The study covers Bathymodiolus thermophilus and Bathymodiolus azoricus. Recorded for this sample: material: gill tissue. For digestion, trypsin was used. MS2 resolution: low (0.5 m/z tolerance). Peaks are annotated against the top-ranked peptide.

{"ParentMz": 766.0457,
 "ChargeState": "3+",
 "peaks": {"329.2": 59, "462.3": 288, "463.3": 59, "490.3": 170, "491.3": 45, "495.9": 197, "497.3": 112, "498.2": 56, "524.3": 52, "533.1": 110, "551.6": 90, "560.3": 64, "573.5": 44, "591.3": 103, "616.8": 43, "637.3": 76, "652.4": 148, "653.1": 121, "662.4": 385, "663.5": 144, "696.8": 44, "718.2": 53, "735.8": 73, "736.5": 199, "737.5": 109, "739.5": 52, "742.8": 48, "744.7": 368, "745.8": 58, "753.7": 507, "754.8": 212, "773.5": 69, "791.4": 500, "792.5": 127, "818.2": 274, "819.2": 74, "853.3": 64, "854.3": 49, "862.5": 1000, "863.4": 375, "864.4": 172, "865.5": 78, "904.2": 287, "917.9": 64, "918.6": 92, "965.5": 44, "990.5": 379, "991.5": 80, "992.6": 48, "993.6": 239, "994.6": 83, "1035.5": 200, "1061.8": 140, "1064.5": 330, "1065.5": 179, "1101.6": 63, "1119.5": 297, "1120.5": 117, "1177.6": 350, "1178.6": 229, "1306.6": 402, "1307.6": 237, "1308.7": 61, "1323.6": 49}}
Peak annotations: y8 862.5 | b13^2+ 753.7 | y7 791.4 | b11 1306.6 | y6 662.4 | y9 990.5 | y8 isotope 863.4 | b10 1177.6 | b9 1064.5 | y10 1119.5 | y4 or a4 462.3 | y16^2+ 904.2 | b14^2+ 818.2 | b8 993.6 | b11 isotope 1307.6 | b10 isotope 1178.6 | y18^2+ 1035.5 | b6 736.5 | y9^2+ 495.9 | b9 isotope 1065.5 | b4 490.3 | y12^2+ 652.4 | y6 isotope 663.5 | b19^2+ 1061.8 | y7 isotope 792.5 | y10 isotope 1120.5 | b8^2+ 497.3 | b9^2+ 533.1 | b6 isotope 737.5 | y5 591.3 | b8 isotope 994.6 | y9 isotope 991.5 | b5 637.3 | y7-H2O 773.5 | b16^2+ 917.9 | y10^2+ 560.3 | y10-H2O 1101.6 | b12^2+ 718.2 | b4 isotope 491.3 | y11^2+ 616.8
Match: ARFDFVQEAIEKAEAETGER
Probability: 99%
Monoisotopic mass: 2295.1131 Da | Precursor mass error: +0.9 ppm | Intensity explained: 81% | Bond coverage: 14 of 19 | Order not shown by the fragments: A1-R2, F3-D4, Q7-E8, T17-E19